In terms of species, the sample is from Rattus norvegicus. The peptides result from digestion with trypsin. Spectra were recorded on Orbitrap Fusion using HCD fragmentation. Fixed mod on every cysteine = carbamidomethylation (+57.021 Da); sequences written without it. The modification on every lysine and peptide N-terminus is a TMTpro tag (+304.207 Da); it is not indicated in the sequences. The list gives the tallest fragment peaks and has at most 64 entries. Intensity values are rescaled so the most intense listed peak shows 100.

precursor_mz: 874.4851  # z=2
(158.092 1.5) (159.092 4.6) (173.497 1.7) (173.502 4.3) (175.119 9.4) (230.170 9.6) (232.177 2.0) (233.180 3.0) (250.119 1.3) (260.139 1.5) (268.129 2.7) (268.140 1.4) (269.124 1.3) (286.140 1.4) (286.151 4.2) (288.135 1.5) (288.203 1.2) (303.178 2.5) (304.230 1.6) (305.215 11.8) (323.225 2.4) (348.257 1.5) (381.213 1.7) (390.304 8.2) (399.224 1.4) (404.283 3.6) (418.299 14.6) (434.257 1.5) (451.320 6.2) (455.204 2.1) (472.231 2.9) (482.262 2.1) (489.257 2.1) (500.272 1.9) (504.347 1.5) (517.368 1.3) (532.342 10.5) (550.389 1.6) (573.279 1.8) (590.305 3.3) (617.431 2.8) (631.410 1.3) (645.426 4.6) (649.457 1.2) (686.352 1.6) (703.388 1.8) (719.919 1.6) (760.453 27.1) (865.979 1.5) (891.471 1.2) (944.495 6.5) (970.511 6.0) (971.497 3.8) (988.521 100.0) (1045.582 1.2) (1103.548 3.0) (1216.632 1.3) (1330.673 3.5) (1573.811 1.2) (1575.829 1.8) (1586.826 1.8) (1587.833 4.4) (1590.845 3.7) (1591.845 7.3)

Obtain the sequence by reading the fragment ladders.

The 2+ precursor ion, m/z 874.4851, has neutral mass 1746.956 Da.

y series, read from the C-terminus, beginning at water plus a proton (19.018):
y1 175.119: +156.101 = R
y2 303.178: +128.059 = Q
y3 489.257: +186.079 = W
y4 590.305: +101.048 = T
y5 703.388: +113.083 = L/I
y7 891.471: +188.083 = a mass that would fit S + T
y8 988.521: +97.050 = P
y9 1103.548: +115.027 = D
y10 1216.632: +113.084 = L/I
y11 1330.673: +114.041 = N
MH+ exceeds the last y ion by 417.29, corresponding to L/I with the terminal +304.21

The b series is read from the N-terminus and starts from a proton (1.007):
b1 418.299: +417.292 = L/I with the terminal +304.21
b2 532.342: +114.043 = N
b3 645.426: +113.084 = L/I
b4 760.453: +115.027 = D
b(n) 1045.582: +285.129 = a mass that would fit E + R, or V + W

What the steps support is LNLDP<188.083>LTWQR; they leave the rest open. Read L as L or I.

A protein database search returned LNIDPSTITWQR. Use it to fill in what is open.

ST weighs 188.080, for the gap of 188.083.
Peptide mass: 1746.959 Da (calculated).

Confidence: 99%
Matched peaks: 158.092 = y1-NH3, 159.092 = imm. W, 175.119 = y1, 260.139 = int TW-CO, 268.129 = int PST-H2O, 286.140 = int PST, 286.151 = y2-NH3, 288.135 = int TW, 303.178 = y2, 305.215 = intact tag, 390.304 = a1, 399.224 = int PSTI, 418.299 = b1, 472.231 = y3-NH3, 489.257 = y3, 500.272 = int PSTIT, 504.347 = a2, 532.342 = b2, 573.279 = y4-NH3, 590.305 = y4, 617.431 = a3, 645.426 = b3, 686.352 = int PSTITW, 703.388 = y5, 760.453 = b4, 865.979 = precursor-NH3++, 891.471 = y7, 970.511 = y8-H2O, 971.497 = y8-NH3, 988.521 = y8, 1045.582 = b7, 1103.548 = y9, 1216.632 = y10, 1330.673 = y11